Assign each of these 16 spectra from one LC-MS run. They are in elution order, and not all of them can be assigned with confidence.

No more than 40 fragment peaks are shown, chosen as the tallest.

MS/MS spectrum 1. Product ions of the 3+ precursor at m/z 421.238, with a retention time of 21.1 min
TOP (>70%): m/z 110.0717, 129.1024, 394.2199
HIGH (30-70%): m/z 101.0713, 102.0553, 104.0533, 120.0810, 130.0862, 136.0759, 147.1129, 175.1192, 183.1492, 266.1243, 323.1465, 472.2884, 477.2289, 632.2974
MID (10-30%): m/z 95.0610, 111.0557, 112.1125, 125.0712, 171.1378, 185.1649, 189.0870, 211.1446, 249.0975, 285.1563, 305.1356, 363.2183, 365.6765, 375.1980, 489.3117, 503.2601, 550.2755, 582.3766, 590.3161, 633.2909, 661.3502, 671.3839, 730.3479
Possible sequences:
* TRTLQALSNEK picked at isotope +1 | 90%
Mods: none; Backbone bonds with an ion: 5 of 10; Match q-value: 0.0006; Order not fixed by the main ion series: T1-L4, S8-E10
Peak labels:
| m/z | ion |
|---|---|
| 101.0713 | Imm-Q |
| 102.0553 | Imm-E |
| 129.1024 | y1-H2O |
| 130.0862 | y1-NH3 |
| 147.1129 | y1 |
| 472.2884 | b4 |
| 477.2289 | y4 |
| 590.3161 | y5 |
| 661.3502 | y6 |
| 671.3839 | b6 |

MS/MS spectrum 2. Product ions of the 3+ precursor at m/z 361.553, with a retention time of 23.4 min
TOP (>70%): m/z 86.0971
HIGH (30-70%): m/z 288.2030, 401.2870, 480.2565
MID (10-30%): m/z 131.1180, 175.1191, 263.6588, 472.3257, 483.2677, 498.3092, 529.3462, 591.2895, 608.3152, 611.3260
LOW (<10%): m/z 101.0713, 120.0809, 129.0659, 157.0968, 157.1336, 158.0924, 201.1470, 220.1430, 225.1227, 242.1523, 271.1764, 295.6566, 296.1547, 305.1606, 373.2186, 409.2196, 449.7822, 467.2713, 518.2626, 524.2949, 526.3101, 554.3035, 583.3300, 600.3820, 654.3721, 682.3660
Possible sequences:
* SPR[Methyl]AGAGALLR | 85%
Mods: methylation on R3; Backbone bonds with an ion: 8 of 10; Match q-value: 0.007; Organism: Homo sapiens; Order not fixed by the main ion series: R3-G5
Peak labels:
| m/z | ion |
|---|---|
| 86.0971 | Imm-L/I |
| 101.0713 | internal AG-CO |
| 129.0659 | internal AG |
| 157.0968 | a2 |
| 158.0924 | y1-NH3 |
| 175.1191 | y1 |
| 201.1470 | y3²⁺ |
| 242.1523 | internal GAL |
| 271.1764 | y2-NH3 |
| 288.2030 | y2 |
| 401.2870 | y3 |
| 409.2196 | b4-NH3 |
| 449.7822 | y9²⁺ |
| 467.2713 | internal PR[Methyl]AGA |
| 472.3257 | y4 |
| 483.2677 | b5 |
| 498.3092 | y10²⁺ |
| 524.2949 | internal PR[Methyl]AGAG |
| 526.3101 | a6 |
| 529.3462 | y5 |
| 554.3035 | b6 |
| 583.3300 | a7 |
| 600.3820 | y6 |
| 611.3260 | b7 |
| 654.3721 | a8 |
| 682.3660 | b8 |

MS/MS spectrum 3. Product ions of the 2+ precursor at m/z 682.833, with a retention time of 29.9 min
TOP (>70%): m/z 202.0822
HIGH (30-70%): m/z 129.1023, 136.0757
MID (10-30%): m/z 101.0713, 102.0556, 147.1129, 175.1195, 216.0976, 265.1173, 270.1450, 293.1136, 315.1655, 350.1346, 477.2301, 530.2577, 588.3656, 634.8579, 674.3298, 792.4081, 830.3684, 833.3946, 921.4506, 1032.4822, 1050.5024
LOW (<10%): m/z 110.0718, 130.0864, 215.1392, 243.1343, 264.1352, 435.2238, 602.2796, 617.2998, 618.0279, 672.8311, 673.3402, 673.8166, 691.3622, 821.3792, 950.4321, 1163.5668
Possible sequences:
* SNIEETTIS[Formyl]SQK | 45%
* SNIEETTISS[Formyl]QK | 45%
Organism: Homo sapiens
Peak labels for the leading candidate:
| m/z | ion |
|---|---|
| 101.0713 | Imm-Q |
| 102.0556 | Imm-E |
| 129.1023 | y1-H2O |
| 130.0864 | y1-NH3 |
| 147.1129 | y1 |
| 202.0822 | b2 |
| 215.1392 | internal TI |
| 216.0976 | internal SQ |
| 243.1343 | internal IE |
| 315.1655 | b3 |
| 477.2301 | y4 |
| 691.3622 | y6 |
| 792.4081 | y7 |
| 921.4506 | y8 |
| 1032.4822 | y9-H2O |
| 1050.5024 | y9 |

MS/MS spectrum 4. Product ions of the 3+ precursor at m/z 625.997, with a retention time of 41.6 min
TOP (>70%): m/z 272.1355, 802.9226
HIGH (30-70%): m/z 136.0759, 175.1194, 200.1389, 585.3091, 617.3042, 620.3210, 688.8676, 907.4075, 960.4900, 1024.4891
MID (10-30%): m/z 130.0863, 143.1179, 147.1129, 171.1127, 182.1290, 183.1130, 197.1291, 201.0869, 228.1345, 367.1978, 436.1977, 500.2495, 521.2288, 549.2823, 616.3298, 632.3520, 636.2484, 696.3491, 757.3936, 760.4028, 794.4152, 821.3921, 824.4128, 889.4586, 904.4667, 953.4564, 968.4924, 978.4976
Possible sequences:
* RN[Deamidated]LDIERPTYTNLNR | 65%
Peak labels:
| m/z | ion |
|---|---|
| 136.0759 | Imm-Y |
| 175.1194 | y1 |
| 200.1389 | internal NL-CO |
| 228.1345 | internal NL |
| 272.1355 | b2 |
| 500.2495 | b4 |
| 620.3210 | precursor-NH3³⁺ |
| 688.8676 | y11²⁺ |
| 794.4152 | b13²⁺ |
| 802.9226 | y13²⁺ |
| 960.4900 | y8-H2O |
| 978.4976 | y8 |

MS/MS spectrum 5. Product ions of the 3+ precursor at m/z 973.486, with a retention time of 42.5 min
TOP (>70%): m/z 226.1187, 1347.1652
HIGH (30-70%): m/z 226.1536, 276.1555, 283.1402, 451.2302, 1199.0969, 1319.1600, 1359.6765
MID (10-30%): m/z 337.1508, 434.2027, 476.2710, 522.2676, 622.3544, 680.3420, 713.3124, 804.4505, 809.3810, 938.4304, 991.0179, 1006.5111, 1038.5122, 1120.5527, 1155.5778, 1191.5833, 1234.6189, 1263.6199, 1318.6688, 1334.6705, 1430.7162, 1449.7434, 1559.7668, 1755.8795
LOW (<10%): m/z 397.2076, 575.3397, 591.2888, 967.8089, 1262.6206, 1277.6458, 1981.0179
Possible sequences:
* [Delta:H(2)C(2)]-AQGPAASAEEPKPVEAPAANSDQTVTVKE | 90%
Mods: an acetaldehyde adduct on the N-terminus; Backbone bonds with an ion: 20 of 28; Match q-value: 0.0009; Organism: Homo sapiens; Order not fixed by the main ion series: A1-Q2, P4-A5, P11-K12, P13-V14, S21-D22, Q23-T24, T26-V27, K28-E29
Peak labels:
| m/z | ion |
|---|---|
| 226.1187 | b2 |
| 226.1536 | internal PK |
| 276.1555 | y2 |
| 283.1402 | b3 |
| 397.2076 | internal PVEA |
| 434.2027 | b5-NH3 |
| 451.2302 | b5 |
| 476.2710 | y4 |
| 522.2676 | b6 |
| 575.3397 | y5 |
| 591.2888 | b7-H2O |
| 622.3544 | internal PKPVEA |
| 680.3420 | b8 |
| 804.4505 | y7 |
| 809.3810 | b9 |
| 938.4304 | b10 |
| 967.8089 | precursor-NH3³⁺ |
| 991.0179 | y19²⁺ |
| 1006.5111 | y9 |
| 1120.5527 | y10 |
| 1155.5778 | y22²⁺ |
| 1191.5833 | y11 |
| 1199.0969 | y23²⁺ |
| 1234.6189 | y24²⁺ |
| 1262.6206 | y12 |
| 1263.6199 | b26-H2O²⁺ |
| 1318.6688 | y26²⁺ |
| 1319.1600 | y26²⁺ 13C |
| 1347.1652 | y27²⁺ |
| 1359.6765 | b14 |
| 1430.7162 | y14 |
| 1559.7668 | b16 |
| 1755.8795 | y17 |
| 1981.0179 | y19 |

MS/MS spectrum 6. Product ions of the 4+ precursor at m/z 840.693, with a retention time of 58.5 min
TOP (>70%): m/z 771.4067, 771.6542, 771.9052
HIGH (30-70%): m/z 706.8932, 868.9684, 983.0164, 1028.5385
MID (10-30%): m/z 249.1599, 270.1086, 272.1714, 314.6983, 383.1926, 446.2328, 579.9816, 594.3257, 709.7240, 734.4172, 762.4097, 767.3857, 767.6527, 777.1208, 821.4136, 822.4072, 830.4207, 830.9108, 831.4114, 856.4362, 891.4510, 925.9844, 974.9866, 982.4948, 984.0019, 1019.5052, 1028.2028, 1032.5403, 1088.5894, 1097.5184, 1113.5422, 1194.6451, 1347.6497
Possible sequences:
* YLPPVVGGSPAEQVNNPELKVDASGPDVPTRR picked at isotope +1 | 60%
Peak labels:
| m/z | ion |
|---|---|
| 249.1599 | a2 |
| 314.6983 | y5²⁺ |
| 771.4067 | y30⁴⁺ |
| 771.6542 | y30⁴⁺ 13C |
| 771.9052 | y30⁴⁺ 13C2 |
| 830.4207 | y23³⁺ |
| 868.9684 | y16²⁺ |
| 925.9844 | y17²⁺ |
| 983.0164 | y18²⁺ |
| 1028.2028 | y30³⁺ |
| 1028.5385 | y30³⁺ 13C |
| 1032.5403 | y19²⁺ |

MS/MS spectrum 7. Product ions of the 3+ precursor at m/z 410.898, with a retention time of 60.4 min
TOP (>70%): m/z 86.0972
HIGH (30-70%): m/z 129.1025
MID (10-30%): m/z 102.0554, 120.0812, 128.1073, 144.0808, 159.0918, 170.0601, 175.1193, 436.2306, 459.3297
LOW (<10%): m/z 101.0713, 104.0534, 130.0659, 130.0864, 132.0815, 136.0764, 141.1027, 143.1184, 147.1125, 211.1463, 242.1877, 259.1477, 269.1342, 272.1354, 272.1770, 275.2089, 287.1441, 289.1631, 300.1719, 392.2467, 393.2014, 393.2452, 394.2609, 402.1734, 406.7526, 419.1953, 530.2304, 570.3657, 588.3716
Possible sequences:
* [Acetyl]-LMDQLEALKK | 85%
Mods: acetylation on the N-terminus; Backbone bonds with an ion: 7 of 9; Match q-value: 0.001; Order not fixed by the main ion series: L1-M2, A7-L8
Peak labels:
| m/z | ion |
|---|---|
| 86.0972 | Imm-L/I |
| 101.0713 | Imm-Q |
| 102.0554 | Imm-E |
| 104.0534 | Imm-M |
| 128.1073 | a1 |
| 129.1025 | y1-H2O |
| 130.0864 | y1-NH3 |
| 147.1125 | y1 |
| 242.1877 | internal LK |
| 259.1477 | a2 |
| 269.1342 | b2-H2O |
| 275.2089 | y2 |
| 287.1441 | b2 |
| 402.1734 | b3 |
| 406.7526 | y7-NH3²⁺ |
| 459.3297 | y4 |
| 530.2304 | b4 |
| 570.3657 | y5-H2O |
| 588.3716 | y5 |

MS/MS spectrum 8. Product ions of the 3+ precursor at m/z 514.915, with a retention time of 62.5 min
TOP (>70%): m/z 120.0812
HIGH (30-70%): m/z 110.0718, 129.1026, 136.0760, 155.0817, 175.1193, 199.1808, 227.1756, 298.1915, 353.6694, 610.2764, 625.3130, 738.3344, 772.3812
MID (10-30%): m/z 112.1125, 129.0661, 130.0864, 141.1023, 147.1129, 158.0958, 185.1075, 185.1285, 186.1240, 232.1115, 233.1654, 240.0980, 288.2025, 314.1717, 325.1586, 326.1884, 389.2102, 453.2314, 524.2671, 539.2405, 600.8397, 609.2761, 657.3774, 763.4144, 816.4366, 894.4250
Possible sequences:
* [Delta:H(2)C(2)]-LWADHGVQAC[Carbamidomethyl]FGR | 85%
Mods: an acetaldehyde adduct on the N-terminus and carbamidomethylation on C10; Backbone bonds with an ion: 7 of 12; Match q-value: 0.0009; Order not fixed by the main ion series: L1-W2, A3-H5, C10-G12
Peak labels:
| m/z | ion |
|---|---|
| 110.0718 | Imm-H |
| 112.1125 | a1 |
| 120.0812 | Imm-F |
| 175.1193 | y1 |
| 298.1915 | a2 |
| 325.1586 | b5²⁺ |
| 326.1884 | b2 |
| 353.6694 | b6²⁺ |
| 539.2405 | y4 |
| 609.2761 | y11²⁺ |
| 610.2764 | y5 |
| 738.3344 | y6 |
| 894.4250 | y8 |

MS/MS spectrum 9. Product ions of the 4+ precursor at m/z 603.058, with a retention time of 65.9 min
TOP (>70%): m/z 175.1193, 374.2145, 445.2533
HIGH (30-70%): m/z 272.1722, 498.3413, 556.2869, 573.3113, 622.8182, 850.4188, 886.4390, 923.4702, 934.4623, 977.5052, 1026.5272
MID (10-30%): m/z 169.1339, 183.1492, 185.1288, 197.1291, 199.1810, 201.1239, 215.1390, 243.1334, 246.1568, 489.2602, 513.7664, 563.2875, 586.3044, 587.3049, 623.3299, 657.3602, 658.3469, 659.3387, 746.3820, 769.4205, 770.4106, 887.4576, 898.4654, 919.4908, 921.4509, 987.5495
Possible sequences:
* QLRELEEQFALEAGGYQAGAAR picked at isotope +2 | 99%
Mods: none; Backbone bonds with an ion: 12 of 21; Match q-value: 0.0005; Order not fixed by the main ion series: Q1-E6, L11-E12, G14-Y16, G19-A20
Peak labels:
| m/z | ion |
|---|---|
| 175.1193 | y1 |
| 185.1288 | internal AL |
| 215.1390 | internal EL-CO |
| 243.1334 | internal EL |
| 246.1568 | y2 |
| 374.2145 | y4 |
| 445.2533 | y5 |
| 513.7664 | b8²⁺ |
| 556.2869 | y6-NH3 |
| 573.3113 | y6 |
| 587.3049 | b9²⁺ |
| 622.8182 | b10²⁺ |
| 769.4205 | b6 |
| 850.4188 | y9 |
| 898.4654 | b7 |
| 921.4509 | y10 |
| 1026.5272 | b8 |

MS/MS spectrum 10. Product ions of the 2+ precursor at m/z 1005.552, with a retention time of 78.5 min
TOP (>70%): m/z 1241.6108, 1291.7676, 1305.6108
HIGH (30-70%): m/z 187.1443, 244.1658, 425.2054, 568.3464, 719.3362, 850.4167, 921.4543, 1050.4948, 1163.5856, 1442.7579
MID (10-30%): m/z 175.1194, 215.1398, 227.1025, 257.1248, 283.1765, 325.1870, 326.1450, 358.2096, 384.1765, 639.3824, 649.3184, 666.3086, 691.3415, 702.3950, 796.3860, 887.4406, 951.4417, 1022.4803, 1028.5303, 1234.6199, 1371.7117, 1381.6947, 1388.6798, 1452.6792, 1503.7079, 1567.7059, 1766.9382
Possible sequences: unidentified

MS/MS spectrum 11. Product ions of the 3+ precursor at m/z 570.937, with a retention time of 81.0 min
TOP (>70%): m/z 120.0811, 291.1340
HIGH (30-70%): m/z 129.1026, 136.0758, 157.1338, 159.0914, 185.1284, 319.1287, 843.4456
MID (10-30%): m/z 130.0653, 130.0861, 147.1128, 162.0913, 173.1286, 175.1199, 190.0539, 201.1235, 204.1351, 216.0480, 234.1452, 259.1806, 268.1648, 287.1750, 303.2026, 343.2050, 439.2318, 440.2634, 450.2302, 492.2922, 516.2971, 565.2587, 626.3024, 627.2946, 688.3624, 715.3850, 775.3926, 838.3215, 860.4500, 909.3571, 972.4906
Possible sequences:
* [Delta:H(2)C(2)]-EYFSWEGAFQHVGK | 85%
Mods: an acetaldehyde adduct on the N-terminus; Backbone bonds with an ion: 8 of 13; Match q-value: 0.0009; Organism: Homo sapiens; Order not fixed by the main ion series: E1-Y2, F3-W5, G7-A8, F9-Q10
Peak labels:
| m/z | ion |
|---|---|
| 120.0811 | Imm-F |
| 129.1026 | y1-H2O |
| 130.0861 | y1-NH3 |
| 136.0758 | Imm-Y |
| 147.1128 | y1 |
| 159.0914 | Imm-W |
| 204.1351 | y2 |
| 291.1340 | a2 |
| 303.2026 | y3 |
| 319.1287 | b2 |
| 440.2634 | y4 |
| 565.2587 | precursor-NH3³⁺ |
| 715.3850 | y6 |
| 843.4456 | y8 |
| 972.4906 | y9 |

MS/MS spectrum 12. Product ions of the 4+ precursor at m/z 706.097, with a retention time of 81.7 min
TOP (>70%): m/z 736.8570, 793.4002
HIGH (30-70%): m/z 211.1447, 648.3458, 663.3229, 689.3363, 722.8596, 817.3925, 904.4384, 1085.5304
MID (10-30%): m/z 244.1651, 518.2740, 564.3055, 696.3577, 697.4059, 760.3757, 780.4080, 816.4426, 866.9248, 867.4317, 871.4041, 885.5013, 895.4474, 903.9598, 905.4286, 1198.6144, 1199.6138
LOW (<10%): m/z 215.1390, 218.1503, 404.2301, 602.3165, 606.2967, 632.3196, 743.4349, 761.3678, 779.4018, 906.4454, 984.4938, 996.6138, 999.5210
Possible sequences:
* [Delta:H(2)C(2)]-SGAFGHLFRPDNFIFGQSGAGNNWAK | 50%
Peak labels:
| m/z | ion |
|---|---|
| 218.1503 | y2 |
| 404.2301 | y3 |
| 518.2740 | y4 |
| 606.2967 | b11²⁺ |
| 632.3196 | y5 |
| 663.3229 | b12²⁺ |
| 689.3363 | y6 |
| 696.3577 | b7 |
| 736.8570 | b13²⁺ |
| 760.3757 | y7 |
| 793.4002 | b14²⁺ |
| 817.3925 | y8 |
| 866.9248 | b15²⁺ |
| 867.4317 | b15²⁺ 13C |
| 895.4474 | b16²⁺ |
| 904.4384 | y9 |
| 999.5210 | b9 |

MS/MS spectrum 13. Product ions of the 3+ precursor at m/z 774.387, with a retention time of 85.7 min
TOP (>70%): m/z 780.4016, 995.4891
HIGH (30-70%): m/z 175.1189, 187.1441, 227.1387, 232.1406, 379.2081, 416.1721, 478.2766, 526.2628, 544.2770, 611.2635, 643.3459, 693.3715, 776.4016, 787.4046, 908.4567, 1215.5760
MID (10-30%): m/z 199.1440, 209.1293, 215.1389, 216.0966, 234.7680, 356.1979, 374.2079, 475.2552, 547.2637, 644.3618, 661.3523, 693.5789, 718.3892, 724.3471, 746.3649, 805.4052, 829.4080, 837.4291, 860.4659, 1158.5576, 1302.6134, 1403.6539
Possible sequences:
* [Delta:H(2)C(2)]-LSFTSVGSITSGYSQSSQVFGR | 90%
Mods: an acetaldehyde adduct on the N-terminus; Backbone bonds with an ion: 17 of 21; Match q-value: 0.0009; Order not fixed by the main ion series: L1-S2, S5-V6, G7-S8, S17-Q18
Peak labels:
| m/z | ion |
|---|---|
| 175.1189 | y1 |
| 187.1441 | internal IT-CO |
| 199.1440 | a2 |
| 209.1293 | b2-H2O |
| 215.1389 | internal IT |
| 216.0966 | internal SQ |
| 227.1387 | b2 |
| 232.1406 | y2 |
| 356.1979 | b3-H2O |
| 374.2079 | b3 |
| 379.2081 | y3 |
| 475.2552 | b4 |
| 478.2766 | y4 |
| 544.2770 | b5-H2O |
| 643.3459 | b6-H2O |
| 661.3523 | b6 |
| 693.3715 | y6 |
| 780.4016 | y7 |
| 787.4046 | b8-H2O |
| 805.4052 | b8 |
| 908.4567 | y8 |
| 995.4891 | y9 |
| 1158.5576 | y10 |
| 1215.5760 | y11 |
| 1302.6134 | y12 |
| 1403.6539 | y13 |

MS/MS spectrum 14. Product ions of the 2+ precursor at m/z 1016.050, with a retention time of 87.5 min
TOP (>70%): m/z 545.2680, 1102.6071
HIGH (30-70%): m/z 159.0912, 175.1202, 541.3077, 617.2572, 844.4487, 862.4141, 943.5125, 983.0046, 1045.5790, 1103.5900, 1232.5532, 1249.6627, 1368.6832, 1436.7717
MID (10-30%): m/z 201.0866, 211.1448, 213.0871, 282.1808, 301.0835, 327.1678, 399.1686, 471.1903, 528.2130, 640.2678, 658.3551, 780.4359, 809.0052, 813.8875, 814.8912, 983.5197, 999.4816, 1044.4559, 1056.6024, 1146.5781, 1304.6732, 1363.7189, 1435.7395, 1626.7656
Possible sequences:
* AELPLAWFGPPAPAAPPTAR picked at isotope +1 | 90%
Mods: none; Backbone bonds with an ion: 8 of 19; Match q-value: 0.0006; Organism: Homo sapiens; Order not fixed by the main ion series: A1-E2, L3-A6, P10-A12, P13-A15, P16-A19
Peak labels:
| m/z | ion |
|---|---|
| 159.0912 | Imm-W |
| 175.1202 | y1 |
| 201.0866 | b2 |
| 282.1808 | internal PLA |
| 541.3077 | y5 |
| 780.4359 | y8 |
| 1045.5790 | y11 |
| 1102.6071 | y12 |
| 1249.6627 | y13 |
| 1435.7395 | y14 |

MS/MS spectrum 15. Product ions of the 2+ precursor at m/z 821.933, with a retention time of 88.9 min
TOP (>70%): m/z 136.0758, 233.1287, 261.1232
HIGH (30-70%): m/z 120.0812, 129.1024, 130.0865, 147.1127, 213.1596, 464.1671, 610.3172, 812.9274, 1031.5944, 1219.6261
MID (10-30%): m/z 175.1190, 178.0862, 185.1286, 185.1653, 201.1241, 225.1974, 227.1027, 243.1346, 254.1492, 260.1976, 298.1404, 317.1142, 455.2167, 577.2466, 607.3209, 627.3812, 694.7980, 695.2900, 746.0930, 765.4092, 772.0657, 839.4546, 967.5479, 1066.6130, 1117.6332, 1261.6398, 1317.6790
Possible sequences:
* [Acetyl]-YEEIVKEVSTYIK | 85%
Mods: acetylation on the N-terminus; Backbone bonds with an ion: 6 of 12; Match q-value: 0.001; Order not fixed by the main ion series: Y1-E3, E7-Y11
Peak labels:
| m/z | ion |
|---|---|
| 129.1024 | y1-H2O |
| 130.0865 | y1-NH3 |
| 136.0758 | Imm-Y |
| 147.1127 | y1 |
| 178.0862 | a1 |
| 260.1976 | y2 |
| 317.1142 | b2-H2O |
| 464.1671 | b3 |
| 577.2466 | b4 |
| 812.9274 | precursor-H2O²⁺ |
| 839.4546 | y7 |
| 967.5479 | y8 |
| 1066.6130 | y9 |

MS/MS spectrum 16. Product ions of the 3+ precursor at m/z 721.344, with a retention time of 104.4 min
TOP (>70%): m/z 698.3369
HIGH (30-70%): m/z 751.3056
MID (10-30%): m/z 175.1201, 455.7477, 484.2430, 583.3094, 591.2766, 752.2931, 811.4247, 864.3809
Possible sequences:
* [Delta:H(2)C(2)]-ISAEGVDIVLDC[Carbamidomethyl]LC[Carbamidomethyl]GDNTGK | 40%
Peak labels:
| m/z | ion |
|---|---|
| 484.2430 | b5 |
| 583.3094 | b6 |
| 591.2766 | y6 |
| 698.3369 | b7 |
| 751.3056 | y7 |
| 811.4247 | b8 |
| 864.3809 | y8 |

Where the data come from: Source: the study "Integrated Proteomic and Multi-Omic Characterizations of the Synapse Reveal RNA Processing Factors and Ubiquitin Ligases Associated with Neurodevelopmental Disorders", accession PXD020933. Species in the dataset: Homo sapiens and Mus musculus. Conditions of this sample: strain: hiPSC-derived induced neurons; material: induced neurons; time: 3 weeks; extract: postsynaptic density fraction. The proteins were cleaved with trypsin. Instrument: Q Exactive (fragmentation by HCD).